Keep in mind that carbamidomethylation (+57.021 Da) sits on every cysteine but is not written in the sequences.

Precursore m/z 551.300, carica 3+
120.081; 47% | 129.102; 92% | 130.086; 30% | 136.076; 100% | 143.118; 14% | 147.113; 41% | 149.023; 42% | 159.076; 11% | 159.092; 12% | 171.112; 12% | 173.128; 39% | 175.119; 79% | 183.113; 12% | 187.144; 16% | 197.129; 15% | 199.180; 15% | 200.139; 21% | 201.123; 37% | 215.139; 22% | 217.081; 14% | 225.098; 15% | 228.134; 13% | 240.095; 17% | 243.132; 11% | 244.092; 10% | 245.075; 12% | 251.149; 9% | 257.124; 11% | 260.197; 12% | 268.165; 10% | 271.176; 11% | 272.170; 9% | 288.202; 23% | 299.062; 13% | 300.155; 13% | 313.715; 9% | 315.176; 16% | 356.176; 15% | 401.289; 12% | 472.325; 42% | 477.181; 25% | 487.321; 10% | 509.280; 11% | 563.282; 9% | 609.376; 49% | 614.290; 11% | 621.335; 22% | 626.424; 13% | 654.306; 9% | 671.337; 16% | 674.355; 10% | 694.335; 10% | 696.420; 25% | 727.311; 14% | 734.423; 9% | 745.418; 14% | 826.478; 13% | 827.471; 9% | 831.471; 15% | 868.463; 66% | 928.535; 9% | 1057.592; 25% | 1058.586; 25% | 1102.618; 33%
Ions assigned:
175.119,y1 +R
288.202,y2 +I
401.289,y3 +L
472.325,y4 +A
609.376,y5 +H
696.420,y6 +S
868.463,y8 +GD
671.337,b6
271.176,y2-NH3
654.306,b6-NH3
300.155,internal-GEL
Call: KGELENIGDSHALIR
Estimated confidence: good, 90%
Theoretical neutral mass: 1650.8689 Da | Share of listed intensity explained: 24% | Cleavages seen: 8 of 14

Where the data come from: Species: Schistosoma mansoni. Sample details: material: male posterior third (back end); time: adult, 45 days after mouse infection; sex: male. Proteins were subjected to digestion with trypsin.